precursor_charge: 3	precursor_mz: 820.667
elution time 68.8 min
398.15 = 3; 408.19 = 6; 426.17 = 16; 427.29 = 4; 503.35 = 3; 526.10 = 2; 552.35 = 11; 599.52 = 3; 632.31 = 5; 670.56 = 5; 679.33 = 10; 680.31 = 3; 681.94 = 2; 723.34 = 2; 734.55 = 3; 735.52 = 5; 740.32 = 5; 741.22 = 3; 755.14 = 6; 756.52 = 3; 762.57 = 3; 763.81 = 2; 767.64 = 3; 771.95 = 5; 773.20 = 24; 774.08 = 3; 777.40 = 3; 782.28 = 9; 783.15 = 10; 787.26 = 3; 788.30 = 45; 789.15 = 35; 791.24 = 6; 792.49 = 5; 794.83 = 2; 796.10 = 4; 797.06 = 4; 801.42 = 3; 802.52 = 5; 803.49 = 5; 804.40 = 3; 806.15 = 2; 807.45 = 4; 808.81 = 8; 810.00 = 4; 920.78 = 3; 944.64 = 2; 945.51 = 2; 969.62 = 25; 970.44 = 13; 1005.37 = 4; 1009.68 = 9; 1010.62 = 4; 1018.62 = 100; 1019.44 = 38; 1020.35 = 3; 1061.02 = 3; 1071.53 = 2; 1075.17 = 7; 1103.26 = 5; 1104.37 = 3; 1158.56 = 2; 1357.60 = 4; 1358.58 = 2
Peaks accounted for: 782.28 (y6), 1103.26 (y9 +PGS(ph)), 552.35 (y9^2), 783.15 (b8), 1357.60 (b13), 679.33 (b13^2), 426.17 (y7-H3PO4^2), 1005.37 (y9-H3PO4), 788.30 (precursor-H3PO4^3), 1104.37 (y9 13C), 1358.58 (b13 13C)
First choice: TPSDTGHSPIGFC(cam)PGS(ph)DEDFTR - highly likely
Modifications: carbamidomethylation on C13 and phosphorylation on S16
Matched intensity: 22%
From protein: Syntabulin (Sybu, Q8BHS8)
Location: 96-117
Organism: Mus musculus
Measured neutral mass: 2458.979 Da
Order not fixed by the main ion series: T1-S8, P9-C13, P14-S16, D17-R22

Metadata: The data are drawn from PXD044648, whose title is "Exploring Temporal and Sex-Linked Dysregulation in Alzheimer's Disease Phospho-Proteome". Material from Mus musculus was analysed. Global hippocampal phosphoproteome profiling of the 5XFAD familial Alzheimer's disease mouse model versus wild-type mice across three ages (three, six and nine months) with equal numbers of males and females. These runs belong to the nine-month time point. Proteolysis: trypsin. Instrument: LTQ Orbitrap Elite; fragmentation: CID. Fragment m/z values are accurate only to about 0.5.